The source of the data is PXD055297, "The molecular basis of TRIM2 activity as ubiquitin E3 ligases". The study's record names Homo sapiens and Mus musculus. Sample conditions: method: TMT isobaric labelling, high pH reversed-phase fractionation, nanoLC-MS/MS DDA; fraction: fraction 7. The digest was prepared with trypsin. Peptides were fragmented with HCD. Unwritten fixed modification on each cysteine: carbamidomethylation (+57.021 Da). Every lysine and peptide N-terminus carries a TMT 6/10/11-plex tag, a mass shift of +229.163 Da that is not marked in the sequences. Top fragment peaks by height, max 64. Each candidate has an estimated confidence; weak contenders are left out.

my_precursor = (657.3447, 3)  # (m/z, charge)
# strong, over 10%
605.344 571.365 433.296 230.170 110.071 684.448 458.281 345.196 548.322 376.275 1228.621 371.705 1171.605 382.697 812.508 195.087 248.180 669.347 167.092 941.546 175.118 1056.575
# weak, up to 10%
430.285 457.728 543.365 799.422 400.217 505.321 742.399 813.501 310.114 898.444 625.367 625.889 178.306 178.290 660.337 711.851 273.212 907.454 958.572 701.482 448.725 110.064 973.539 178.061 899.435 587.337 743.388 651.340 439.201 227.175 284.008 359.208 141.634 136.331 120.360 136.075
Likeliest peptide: DLLLQEDDGHGDGK (very strong)
Formula: C78[13C]8H138N20[15N]2O30; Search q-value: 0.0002; Neutral mass: 1969.012 Da
Assignments: 376.275 is y(1); 433.296 is y(2); 548.322 is y(3); 605.344 is y(4); 742.399 is y(5); 371.705 is y(5)++; 799.422 is y(6); 400.217 is y(6)++; 457.728 is y(7)++; 345.196 is b(1); 458.281 is b(2); 571.365 is b(3); 684.448 is b(4); 812.508 is b(5); 941.546 is b(6); 1056.575 is b(7); 1171.605 is b(8); 1228.621 is b(9); 711.851 is b(11)++; 587.337 is y(4)-H2O; 448.725 is y(7)-H2O++; 430.285 is a(2); 543.365 is a(3); 651.340 is parent-H2O+++; 167.092 is GH-CO internal; 195.087 is GH internal; 227.175 is LL internal; 310.114 is DGH internal; 110.071 is immonium H; 230.170 is intact tag